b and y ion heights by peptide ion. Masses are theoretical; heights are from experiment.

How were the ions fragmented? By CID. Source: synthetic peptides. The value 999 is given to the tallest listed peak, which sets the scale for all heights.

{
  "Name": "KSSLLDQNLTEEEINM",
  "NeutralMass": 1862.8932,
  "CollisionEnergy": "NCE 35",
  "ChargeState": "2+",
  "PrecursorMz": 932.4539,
  "data": {"264.101": [15, "y2"], "377.185": [106, "y3"], "416.250": [32, "b4"], "500.277": [34, "b9²⁺"], "506.228": [52, "y4"], "529.334": [240, "b5"], "615.322": [54, "b11²⁺"], "635.271": [169, "y5"], "644.361": [241, "b6"], "679.844": [209, "b12²⁺"], "744.365": [799, "b13²⁺"], "764.313": [154, "y6"], "772.420": [192, "b7"], "800.907": [999, "b14²⁺"], "857.928": [652, "b15²⁺"], "865.361": [266, "y7"], "886.463": [246, "b8"], "978.445": [103, "y8"], "999.547": [616, "b9"], "1092.488": [115, "y9"], "1100.595": [324, "b10"], "1220.546": [128, "y10"], "1229.637": [404, "b11"], "1335.573": [95, "y11"], "1358.680": [347, "b12"], "1448.657": [37, "y12"], "1487.722": [378, "b13"], "1561.741": [16, "y13"], "1600.807": [652, "b14"], "1648.773": [20, "y14"]}
}

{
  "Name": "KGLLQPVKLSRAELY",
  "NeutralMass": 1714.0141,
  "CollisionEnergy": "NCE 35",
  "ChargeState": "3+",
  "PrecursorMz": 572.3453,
  "data": {"182.081": [34, "y1"], "186.124": [2, "b2"], "270.679": [8, "b5²⁺"], "295.165": [21, "y2"], "299.208": [6, "b3"], "319.205": [9, "b6²⁺"], "326.177": [3, "y5²⁺"], "368.739": [4, "b7²⁺"], "412.292": [23, "b4"], "424.208": [5, "y3"], "426.235": [13, "y7²⁺"], "432.787": [2, "b8²⁺"], "489.329": [37, "b9²⁺"], "490.282": [43, "y8²⁺"], "495.245": [11, "y4"], "532.845": [5, "b10²⁺"], "539.816": [4, "y9²⁺"], "540.350": [63, "b5"], "588.343": [32, "y10²⁺"], "610.896": [13, "b11²⁺"], "637.403": [10, "b6"], "646.414": [22, "b12²⁺"], "651.346": [14, "y5"], "652.372": [18, "y11²⁺"], "708.914": [38, "y12²⁺"], "710.935": [127, "b13²⁺"], "736.472": [78, "b7"], "738.378": [99, "y6"], "765.456": [87, "y13²⁺"], "767.477": [163, "b14²⁺"], "793.967": [999, "y14²⁺"], "851.462": [150, "y7"], "864.567": [23, "b8"], "977.651": [3, "b9"], "979.557": [87, "y8"], "1064.683": [1, "b10"], "1078.625": [5, "y9"], "1175.678": [33, "y10"], "1291.821": [1, "b12"], "1303.737": [1, "y11"], "1416.821": [1, "y12"]}
}

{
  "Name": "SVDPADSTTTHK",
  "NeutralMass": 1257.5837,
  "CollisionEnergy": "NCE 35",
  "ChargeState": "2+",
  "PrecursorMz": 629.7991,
  "data": {"187.108": [18, "b2"], "284.172": [50, "y2"], "302.135": [85, "b3"], "385.219": [13, "y3"], "395.190": [1, "y7²⁺"], "399.187": [36, "b4"], "430.709": [6, "y8²⁺"], "470.225": [90, "b5"], "479.235": [999, "y9²⁺"], "486.267": [27, "y4"], "536.749": [924, "y10²⁺"], "585.251": [59, "b6"], "586.283": [20, "y11²⁺"], "587.315": [35, "y5"], "672.284": [10, "b7"], "674.347": [136, "y6"], "773.331": [11, "b8"], "789.374": [92, "y7"], "860.411": [42, "y8"], "874.379": [4, "b9"], "957.464": [393, "y9"], "975.427": [4, "b10"], "1072.491": [132, "y10"], "1112.485": [22, "b11"]}
}

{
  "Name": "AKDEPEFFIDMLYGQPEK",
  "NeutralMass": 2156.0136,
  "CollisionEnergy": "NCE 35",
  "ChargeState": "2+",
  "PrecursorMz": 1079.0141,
  "data": {"315.166": [19, "b3"], "373.208": [104, "y3"], "444.209": [95, "b4"], "501.267": [34, "y4"], "539.266": [28, "b9²⁺"], "541.262": [145, "b5"], "558.288": [80, "y5"], "596.780": [64, "b10²⁺"], "597.297": [45, "y10²⁺"], "662.300": [132, "b11²⁺"], "670.304": [243, "b6"], "718.842": [114, "b12²⁺"], "721.352": [192, "y6"], "744.366": [186, "y12²⁺"], "800.374": [196, "b13²⁺"], "817.373": [651, "b7"], "834.436": [145, "y7"], "857.413": [234, "y14²⁺"], "941.440": [244, "b16²⁺"], "964.441": [740, "b8"], "965.476": [665, "y8"], "979.448": [407, "y16²⁺"], "1005.961": [751, "b17²⁺"], "1043.495": [915, "y17²⁺"], "1192.552": [477, "b10"], "1193.587": [506, "y10"], "1323.593": [135, "b11"], "1340.656": [463, "y11"], "1487.724": [276, "y12"], "1599.740": [104, "b13"], "1616.766": [999, "y13"], "1656.761": [12, "b14"], "1713.819": [184, "y14"], "1784.820": [114, "b15"], "1842.862": [52, "y15"], "1881.873": [80, "b16"]}
}

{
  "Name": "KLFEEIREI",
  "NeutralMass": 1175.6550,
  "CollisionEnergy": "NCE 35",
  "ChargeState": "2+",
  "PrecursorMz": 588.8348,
  "data": {"242.186": [69, "b2"], "261.145": [48, "y2"], "324.174": [6, "b5²⁺"], "330.190": [1, "y5²⁺"], "389.255": [52, "b3"], "417.246": [144, "y3"], "458.766": [112, "b7²⁺"], "468.245": [18, "y7²⁺"], "518.297": [51, "b4"], "523.287": [168, "b8²⁺"], "524.787": [16, "y8²⁺"], "530.330": [323, "y4"], "647.340": [87, "b5"], "659.372": [265, "y5"], "760.424": [47, "b6"], "788.415": [300, "y6"], "916.525": [33, "b7"], "935.483": [999, "y7"], "1045.568": [11, "b8"], "1048.567": [536, "y8"]}
}

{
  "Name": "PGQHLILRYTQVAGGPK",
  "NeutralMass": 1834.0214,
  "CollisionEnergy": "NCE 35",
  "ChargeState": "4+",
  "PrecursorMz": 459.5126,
  "data": {"147.113": [23, "y1"], "151.097": [1, "y3²⁺"], "155.081": [20, "b2"], "210.603": [46, "b4²⁺"], "215.126": [21, "y5²⁺"], "244.166": [52, "y2"], "264.661": [21, "y6²⁺"], "267.145": [163, "b5²⁺"], "283.140": [40, "b3"], "301.187": [33, "y3"], "305.856": [11, "b8³⁺"], "323.687": [91, "b6²⁺"], "358.208": [221, "y4"], "359.533": [60, "y10³⁺"], "360.210": [22, "b9³⁺"], "379.214": [22, "y8²⁺"], "380.229": [12, "b7²⁺"], "393.893": [67, "b10³⁺"], "397.228": [20, "y11³⁺"], "420.199": [353, "b4"], "429.246": [323, "y5"], "434.922": [37, "y12³⁺"], "436.579": [270, "b11³⁺"], "469.602": [63, "b12³⁺"], "472.617": [46, "y13³⁺"], "512.288": [50, "b14³⁺"], "518.303": [117, "y14³⁺"], "528.314": [148, "y6"], "531.295": [59, "b15³⁺"], "533.283": [141, "b5"], "538.796": [91, "y10²⁺"], "539.811": [48, "b9²⁺"], "560.990": [60, "y15³⁺"], "563.646": [49, "b16³⁺"], "579.997": [621, "y16³⁺"], "590.335": [83, "b10²⁺"], "595.338": [890, "y11²⁺"], "646.367": [62, "b6"], "651.880": [999, "y12²⁺"], "654.365": [503, "b11²⁺"], "656.373": [28, "y7"], "703.899": [219, "b12²⁺"], "708.422": [192, "y13²⁺"], "739.417": [21, "b13²⁺"], "757.420": [6, "y8"], "759.451": [7, "b7"], "767.928": [19, "b14²⁺"], "776.952": [25, "y14²⁺"], "796.439": [42, "b15²⁺"], "840.981": [2, "y15²⁺"], "869.492": [1, "y16²⁺"], "915.552": [2, "b8"], "920.484": [7, "y9"], "1076.585": [1, "y10"], "1078.616": [1, "b9"], "1179.663": [1, "b10"], "1307.722": [1, "b11"]}
}

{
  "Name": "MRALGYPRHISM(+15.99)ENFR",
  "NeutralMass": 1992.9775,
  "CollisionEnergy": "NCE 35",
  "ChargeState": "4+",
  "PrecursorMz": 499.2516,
  "data": {"175.119": [62, "y1"], "180.097": [14, "b3²⁺"], "236.639": [7, "b4²⁺"], "265.149": [21, "b5²⁺"], "283.140": [17, "y4²⁺"], "288.149": [24, "b2"], "322.187": [99, "y2"], "346.681": [22, "b6²⁺"], "350.499": [12, "y8³⁺"], "356.658": [72, "y5²⁺"], "359.186": [56, "b3"], "361.527": [72, "b9³⁺"], "395.207": [31, "b7²⁺"], "399.222": [90, "b10³⁺"], "400.174": [168, "y6²⁺"], "402.533": [19, "y9³⁺"], "428.233": [806, "b11³⁺"], "434.884": [260, "y10³⁺"], "436.230": [220, "y3"], "456.716": [146, "y7²⁺"], "472.270": [98, "b4"], "477.245": [121, "b12³⁺"], "489.238": [20, "y11³⁺"], "508.246": [30, "y12³⁺"], "520.259": [139, "b13³⁺"], "525.245": [36, "y8²⁺"], "529.292": [246, "b5"], "541.787": [999, "b9²⁺"], "545.940": [1, "y13³⁺"], "558.273": [87, "b14³⁺"], "565.273": [310, "y4"], "598.329": [442, "b10²⁺"], "603.296": [42, "y9²⁺"], "607.296": [73, "b15³⁺"], "641.846": [260, "b11²⁺"], "651.822": [834, "y10²⁺"], "692.355": [138, "b6"], "712.308": [246, "y5"], "715.363": [55, "b12²⁺"], "733.354": [18, "y11²⁺"], "761.865": [44, "y12²⁺"], "779.885": [10, "b13²⁺"], "789.408": [5, "b7"], "799.340": [116, "y6"], "818.407": [1, "y13²⁺"], "836.906": [19, "b14²⁺"], "910.440": [4, "b15²⁺"], "912.424": [4, "y7"], "945.509": [13, "b8"], "1049.483": [3, "y8"], "1282.684": [1, "b11"]}
}

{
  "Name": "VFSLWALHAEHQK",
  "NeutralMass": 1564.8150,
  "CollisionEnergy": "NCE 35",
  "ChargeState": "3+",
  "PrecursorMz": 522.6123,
  "data": {"147.113": [1, "y1"], "206.619": [1, "y3²⁺"], "247.144": [84, "b2"], "271.140": [1, "y4²⁺"], "275.171": [2, "y2"], "306.659": [1, "y5²⁺"], "334.176": [12, "b3"], "375.188": [10, "y6²⁺"], "412.230": [3, "y3"], "431.730": [10, "y7²⁺"], "447.260": [4, "b4"], "467.249": [16, "y8²⁺"], "477.763": [4, "b8²⁺"], "513.282": [5, "b9²⁺"], "541.273": [3, "y4"], "560.288": [84, "y9²⁺"], "577.803": [1, "b10²⁺"], "612.310": [8, "y5"], "616.830": [64, "y10²⁺"], "633.340": [2, "b5"], "646.333": [4, "b11²⁺"], "660.346": [999, "y11²⁺"], "704.377": [3, "b6"], "710.362": [7, "b12²⁺"], "733.881": [152, "y12²⁺"], "749.369": [3, "y6"], "817.461": [2, "b7"], "862.453": [1, "y7"], "933.490": [1, "y8"], "954.520": [1, "b8"], "1025.557": [1, "b9"], "1119.569": [1, "y9"], "1154.599": [1, "b10"], "1232.653": [1, "y10"]}
}

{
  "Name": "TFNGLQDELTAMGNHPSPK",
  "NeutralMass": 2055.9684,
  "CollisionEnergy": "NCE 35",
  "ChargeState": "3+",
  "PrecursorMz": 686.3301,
  "data": {"244.166": [2, "y2"], "249.123": [44, "b2"], "283.158": [1, "y5²⁺"], "363.166": [6, "b3"], "368.690": [1, "y7²⁺"], "420.188": [5, "b4"], "428.250": [8, "y4"], "434.211": [3, "y8²⁺"], "469.729": [1, "y9²⁺"], "520.253": [4, "y10²⁺"], "533.272": [6, "b5"], "565.309": [2, "y5"], "576.795": [8, "y11²⁺"], "641.316": [14, "y12²⁺"], "661.330": [1, "b6"], "679.352": [2, "y6"], "698.830": [29, "y13²⁺"], "736.374": [11, "y7"], "762.859": [111, "y14²⁺"], "776.357": [2, "b7"], "819.401": [44, "y15²⁺"], "847.912": [208, "y16²⁺"], "867.414": [6, "y8"], "905.400": [999, "b8"], "938.451": [5, "y9"], "955.939": [1, "b18²⁺"], "1039.499": [3, "y10"], "1119.532": [1, "b10"], "1152.583": [1, "y11"], "1190.569": [1, "b11"], "1321.609": [1, "b12"], "1378.631": [1, "b13"], "1396.653": [1, "y13"]}
}